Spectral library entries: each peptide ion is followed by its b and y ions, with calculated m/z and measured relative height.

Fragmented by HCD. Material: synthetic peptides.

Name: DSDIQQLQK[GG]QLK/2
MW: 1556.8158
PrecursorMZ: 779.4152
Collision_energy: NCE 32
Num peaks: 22
147.1128 15 y(1)
203.0663 9 b(2)
260.1969 14 y(2)
318.0932 100 b(3)
388.2554 13 y(3)
431.1772 26 b(4)
559.2358 10 b(5)
564.3302 3 y(8)^2
620.8723 3 y(9)^2
630.3933 38 y(4)
678.3857 1 y(10)^2
687.2944 11 b(6)
706.3624 2 b(11)^2
758.4519 39 y(5)
800.3785 8 b(7)
871.5359 52 y(6)
928.4371 2 b(8)
999.5945 46 y(7)
1127.6531 39 y(8)
1170.5750 2 b(9)
1240.7372 4 y(9)
1355.7642 2 y(10)

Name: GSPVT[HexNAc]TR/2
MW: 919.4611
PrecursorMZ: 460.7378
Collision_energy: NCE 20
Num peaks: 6
145.0608 4 b(2)
341.1819 1 b(4)
388.7111 100 y(5)^2
580.2937 10 y(3)
679.3621 3 y(4)
776.4149 7 y(5)

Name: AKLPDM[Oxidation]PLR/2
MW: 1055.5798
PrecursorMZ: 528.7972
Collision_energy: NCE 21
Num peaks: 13
175.1190 2 y(1)
200.1394 46 b(2)
313.2234 35 b(3)
372.6891 4 y(6)^2
385.2558 1 y(3)
429.2311 22 y(7)^2
493.2786 5 y(8)^2
525.3031 11 b(5)
532.2912 16 y(4)
647.3181 1 y(5)
744.3709 100 y(6)
857.4550 42 y(7)
882.4753 1 b(8)

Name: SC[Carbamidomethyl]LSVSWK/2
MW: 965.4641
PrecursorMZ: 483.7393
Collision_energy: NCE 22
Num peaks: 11
147.1128 4 y(1)
248.0699 61 b(2)
333.1921 4 y(2)
361.1540 11 b(3)
420.2242 10 y(3)
440.2233 18 y(7)^2
448.1860 3 b(4)
519.2925 7 y(4)
606.3246 53 y(5)
719.4086 100 y(6)
879.4393 2 y(7)

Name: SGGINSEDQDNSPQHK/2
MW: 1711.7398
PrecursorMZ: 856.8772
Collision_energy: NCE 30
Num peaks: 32
145.0608 2 b(2)
147.1128 11 y(1)
202.0822 53 b(3)
284.1717 41 y(2)
315.1663 39 b(4)
412.2303 4 y(3)
429.2092 22 b(5)
509.2831 100 y(4)
516.2413 15 b(6)
534.7389 2 y(9)^2
596.3151 39 y(5)
599.2602 6 y(10)^2
642.7762 19 y(11)^2
645.2839 8 b(7)
699.7977 85 y(12)^2
710.3580 51 y(6)
756.3397 24 y(13)^2
760.3108 19 b(8)
783.8244 4 b(15)^2
784.8504 38 y(14)^2
813.3611 16 y(15)^2
825.3849 49 y(7)
953.4435 51 y(8)
1003.3963 12 b(10)
1068.4705 97 y(9)
1117.4392 6 b(11)
1197.5131 58 y(10)
1204.4713 11 b(12)
1284.5450 99 y(11)
1398.5880 84 y(12)
1429.5826 3 b(14)
1566.6415 2 b(15)